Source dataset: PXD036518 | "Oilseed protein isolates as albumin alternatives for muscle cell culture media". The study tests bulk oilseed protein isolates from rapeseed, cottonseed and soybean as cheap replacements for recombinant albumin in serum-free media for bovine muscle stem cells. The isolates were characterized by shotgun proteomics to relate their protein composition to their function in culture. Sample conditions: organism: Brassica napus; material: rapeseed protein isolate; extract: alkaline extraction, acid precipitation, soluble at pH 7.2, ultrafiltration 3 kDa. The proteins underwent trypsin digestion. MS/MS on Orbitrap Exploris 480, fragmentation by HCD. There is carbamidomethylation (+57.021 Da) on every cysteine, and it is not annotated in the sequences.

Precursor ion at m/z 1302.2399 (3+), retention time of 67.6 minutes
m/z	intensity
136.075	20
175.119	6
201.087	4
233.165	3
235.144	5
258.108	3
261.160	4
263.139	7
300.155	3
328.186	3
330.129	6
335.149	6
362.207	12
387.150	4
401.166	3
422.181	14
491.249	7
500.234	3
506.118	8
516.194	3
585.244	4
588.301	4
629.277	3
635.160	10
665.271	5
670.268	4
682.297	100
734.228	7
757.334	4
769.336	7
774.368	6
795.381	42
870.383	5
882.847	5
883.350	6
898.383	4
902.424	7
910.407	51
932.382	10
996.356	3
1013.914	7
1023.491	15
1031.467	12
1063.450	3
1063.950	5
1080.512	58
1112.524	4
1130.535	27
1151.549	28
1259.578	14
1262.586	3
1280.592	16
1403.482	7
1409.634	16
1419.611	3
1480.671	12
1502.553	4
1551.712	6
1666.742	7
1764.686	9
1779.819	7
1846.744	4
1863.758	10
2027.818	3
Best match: FITPEGEQEVECDDDVYVLDAAEEAGIDLPYSCR
Assignment confidence: near certain
Other possibilities: n/a
Formula: C167H250N40O64S2
Calculated mass: 3903.6979 Da
Precursor error: -0.0 ppm
Intensity explained: 86%
Explained peaks: 682.30 = y5; 1080.51 = y9; 910.41 = y7; 795.38 = y6; 1151.55 = y10; 1130.54 = b10; 136.08 = immonium Y; 1409.63 = y12; 1280.59 = y11; 1023.49 = y8; 422.18 = y3; 1259.58 = b11; 362.21 = b3; 1480.67 = y13; 1031.47 = b9; 1863.76 = b16; 1764.69 = b15; 506.12 = internal-CDDD; 491.25 = internal-YVLD; 263.14 = internal-VY; 1666.74 = y15; 902.42 = b8; 1779.82 = y16; 175.12 = y1; 1551.71 = y14; 774.37 = b7; 330.13 = internal-DDV; 335.15 = y2; 235.14 = internal-VY-28; 665.27 = y5-17; 261.16 = b2; 1112.52 = b10-18; 201.09 = internal-AE; 387.15 = internal-EQE; 588.30 = b5; 585.24 = y4; 1846.74 = b16-17; 670.27 = internal-PEGEQE; 328.19 = internal-VLD; 300.16 = internal-LDA; 1262.59 = y11-18; 1419.61 = b12; 258.11 = internal-EQ; 233.17 = a2; 401.17 = internal-AAEE